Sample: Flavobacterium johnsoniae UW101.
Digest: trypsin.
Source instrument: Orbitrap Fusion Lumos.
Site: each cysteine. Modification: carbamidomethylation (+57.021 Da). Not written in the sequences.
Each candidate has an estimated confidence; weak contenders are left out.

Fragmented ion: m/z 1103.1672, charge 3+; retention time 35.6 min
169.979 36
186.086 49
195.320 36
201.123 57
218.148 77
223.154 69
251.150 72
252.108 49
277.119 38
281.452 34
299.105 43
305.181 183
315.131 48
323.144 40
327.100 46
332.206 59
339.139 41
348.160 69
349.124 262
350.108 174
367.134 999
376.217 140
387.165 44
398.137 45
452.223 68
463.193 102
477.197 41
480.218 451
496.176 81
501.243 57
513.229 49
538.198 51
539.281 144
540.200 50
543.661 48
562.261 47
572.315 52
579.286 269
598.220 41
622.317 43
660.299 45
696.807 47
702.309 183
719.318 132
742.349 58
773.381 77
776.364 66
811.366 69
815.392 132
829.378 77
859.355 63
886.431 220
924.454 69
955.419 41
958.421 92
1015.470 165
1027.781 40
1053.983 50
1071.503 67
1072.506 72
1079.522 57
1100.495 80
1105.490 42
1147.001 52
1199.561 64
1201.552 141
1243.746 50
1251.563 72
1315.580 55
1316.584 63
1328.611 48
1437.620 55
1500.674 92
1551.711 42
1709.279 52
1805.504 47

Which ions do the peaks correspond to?
b3: 367.13
b4: 480.22
b5: 579.29
b3-H2O: 349.12
y8: 886.43
y3: 305.18
y6: 702.31
b3-NH3: 350.11
y9: 1015.47
y5: 539.28
y10: 1201.55
y4: 376.22
b13++: 719.32
y7: 815.39
b4-NH3: 463.19
y13: 1500.67
b7: 829.38
y2: 218.15
internal HI: 251.15
b11: 1251.56
b8-H2O: 924.45
b7-H2O: 811.37
internal HI-CO: 223.15
internal AIM(diox): 348.16
a4: 452.22
b6: 742.35
y2-NH3: 201.12
b9: 1079.52
internal YSLH: 501.24
b13: 1437.62
b20++: 1147.00
internal NH: 252.11
internal GQ: 186.09
internal QEG: 315.13
b5-NH3: 562.26
internal M(diox)Y: 327.10
internal M(diox)YA: 398.14
internal WEA: 387.17
internal M(diox)Y-CO: 299.11
a3: 339.14
internal EAIM(diox): 477.20
internal IM(diox): 277.12

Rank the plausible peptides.
#1 DNHIVYSLHGDGELQEGQNWEAIM(diox)YASAK | 0.90

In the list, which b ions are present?
b3, b4, b5, b6, b7, b9, b11, b13 and b20.